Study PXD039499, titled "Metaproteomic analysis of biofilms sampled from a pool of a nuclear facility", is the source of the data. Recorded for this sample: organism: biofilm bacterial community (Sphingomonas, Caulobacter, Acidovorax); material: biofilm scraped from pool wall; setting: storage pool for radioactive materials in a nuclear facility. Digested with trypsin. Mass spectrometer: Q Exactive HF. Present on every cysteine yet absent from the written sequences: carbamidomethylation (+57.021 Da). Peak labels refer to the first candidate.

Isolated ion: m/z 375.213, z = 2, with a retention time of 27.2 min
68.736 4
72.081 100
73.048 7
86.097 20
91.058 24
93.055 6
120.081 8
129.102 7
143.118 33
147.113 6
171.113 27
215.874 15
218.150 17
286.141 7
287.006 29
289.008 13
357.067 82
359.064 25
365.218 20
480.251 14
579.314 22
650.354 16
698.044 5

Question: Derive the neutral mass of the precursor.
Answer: 748.411 Da, obtained as 2 × (m/z − 1.00728).

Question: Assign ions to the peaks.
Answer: 72.081 immonium V, 120.081 immonium F, 129.102 y1-H2O, 143.118 a2, 147.113 y1, 171.113 b2, 218.150 y2, 286.141 internal-AVD, 365.218 y3, 480.251 y4, 579.314 y5, 650.354 y6

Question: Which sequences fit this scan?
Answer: {"VAVDFAK": "99%"}

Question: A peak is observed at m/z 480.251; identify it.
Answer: The ion y4 accounts for m/z 480.251: the last 4 residues (DFAK), charge 1+.